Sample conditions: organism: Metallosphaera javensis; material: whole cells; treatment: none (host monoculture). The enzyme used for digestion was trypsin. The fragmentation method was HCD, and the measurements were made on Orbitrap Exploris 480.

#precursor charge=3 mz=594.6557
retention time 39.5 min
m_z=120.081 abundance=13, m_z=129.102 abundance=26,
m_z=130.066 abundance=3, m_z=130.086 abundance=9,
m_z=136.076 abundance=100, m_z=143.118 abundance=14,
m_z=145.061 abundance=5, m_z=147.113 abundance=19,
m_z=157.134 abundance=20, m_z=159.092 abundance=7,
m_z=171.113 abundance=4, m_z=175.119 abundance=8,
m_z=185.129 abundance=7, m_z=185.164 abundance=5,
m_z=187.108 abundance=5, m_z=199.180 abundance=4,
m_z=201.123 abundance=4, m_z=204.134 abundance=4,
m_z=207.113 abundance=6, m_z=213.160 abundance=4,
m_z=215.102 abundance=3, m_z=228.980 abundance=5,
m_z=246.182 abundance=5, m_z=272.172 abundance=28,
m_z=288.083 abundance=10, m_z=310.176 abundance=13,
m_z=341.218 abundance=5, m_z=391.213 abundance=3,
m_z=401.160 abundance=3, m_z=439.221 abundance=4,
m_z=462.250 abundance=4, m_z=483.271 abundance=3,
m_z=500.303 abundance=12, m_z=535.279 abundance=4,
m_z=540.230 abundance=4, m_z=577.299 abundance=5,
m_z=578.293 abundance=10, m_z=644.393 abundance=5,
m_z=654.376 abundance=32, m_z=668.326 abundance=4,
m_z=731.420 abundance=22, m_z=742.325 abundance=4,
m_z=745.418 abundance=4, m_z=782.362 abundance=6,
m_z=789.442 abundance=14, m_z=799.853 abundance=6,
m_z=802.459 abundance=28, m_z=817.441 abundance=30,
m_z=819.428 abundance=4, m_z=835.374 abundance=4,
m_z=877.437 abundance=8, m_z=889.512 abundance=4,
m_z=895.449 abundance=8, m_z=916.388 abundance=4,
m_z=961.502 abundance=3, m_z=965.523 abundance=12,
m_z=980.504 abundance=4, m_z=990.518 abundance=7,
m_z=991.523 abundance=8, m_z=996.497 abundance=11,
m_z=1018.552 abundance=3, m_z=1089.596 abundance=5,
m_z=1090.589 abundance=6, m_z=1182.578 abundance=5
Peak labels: [(136.076, "imm. Y"), (654.376, "b6"), (817.441, "b7"), (802.459, "y7"), (129.102, "y1-H2O"), (731.420, "y6"), (147.113, "y1"), (789.442, "a7"), (120.081, "imm. F"), (500.303, "b4"), (965.523, "y8"), (130.086, "y1-NH3"), (644.393, "y5"), (341.218, "y3"), (185.164, "int(IV-CO)"), (171.113, "y3(2+)"), (213.160, "int(IV)"), (980.504, "b8"), (462.250, "int(ASFR)"), (391.213, "int(SFR)")]
Top hit: RIVMPGYYASFRPPK [99%]
Calculated mass: 1780.9447 Da
Precursor mass error: +0.3 ppm
Intensity explained: 55%
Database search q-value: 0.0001
Neutral mass: 1780.945 Da
Stretches of unproven order: R1-M4, P5-G6, F11-R12